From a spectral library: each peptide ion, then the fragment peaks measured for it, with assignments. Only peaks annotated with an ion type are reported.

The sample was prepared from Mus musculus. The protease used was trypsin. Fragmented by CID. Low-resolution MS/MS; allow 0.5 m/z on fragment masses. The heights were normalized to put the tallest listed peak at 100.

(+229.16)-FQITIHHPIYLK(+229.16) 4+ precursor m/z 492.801
245.18(6) <y2++>
326.86(16) <y3++>
376.22(48) <y1>
431.98(23) <y5++>
439.73(100) <b9+++>
489.23(23) <y2>
490.18(4) <y2 13C>
505.17(9) <b2>
506.24(4) <b2 13C>
553.86(38) <b7++>
568.88(19) <y7++>
602.51(5) <b8++>
618.12(7) <b3>
625.65(21) <y8++>
652.22(66) <y3>
653.40(23) <y3 13C>
659.27(50) <b9++>
676.01(27) <y9++>
740.89(27) <b10++>
Conf.: confident, 99%

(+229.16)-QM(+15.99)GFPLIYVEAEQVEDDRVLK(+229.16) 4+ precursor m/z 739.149
376.16(76) <y1>
487.90(31) <y6++>
489.22(100) <y2>
505.10(28) <b2>
665.88(34) <y9++>
709.40(28) <b4>
727.40(29) <y4-NH3>
730.09(64) <y10++>
765.98(78) <y11++>
812.48(36) <b12++>
830.15(57) <y12++>
879.91(50) <y13++>
961.36(35) <y14++>
990.49(33) <b15++>
Conf.: confident, 99%

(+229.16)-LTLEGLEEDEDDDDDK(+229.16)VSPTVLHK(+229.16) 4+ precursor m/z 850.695
376.22(45) <y1>
462.29(30) <y6++>
513.15(100) <y2>
514.12(17) <y2 13C>
557.22(18) <b3>
604.84(32) <y12+++>
626.14(55) <y3>
627.06(18) <y3 13C>
643.05(39) <y13+++>
686.25(23) <b4>
724.47(40) <y15+++>
743.20(27) <b5>
826.26(27) <y5>
838.22(18) <b6-H2O>
856.22(25) <b6>
923.23(45) <y6>
958.48(35) <b15-H2O++>
985.20(19) <b7>
1019.66(35) <y23+++>
1145.60(22) <b16++>
1195.62(65) <b17++>
1239.10(79) <b18++>
1278.76(26) <b19-H2O++ or b19-NH3++>
1387.66(28) <b21++>
1444.11(20) <b22++>
Conf.: confident, 99%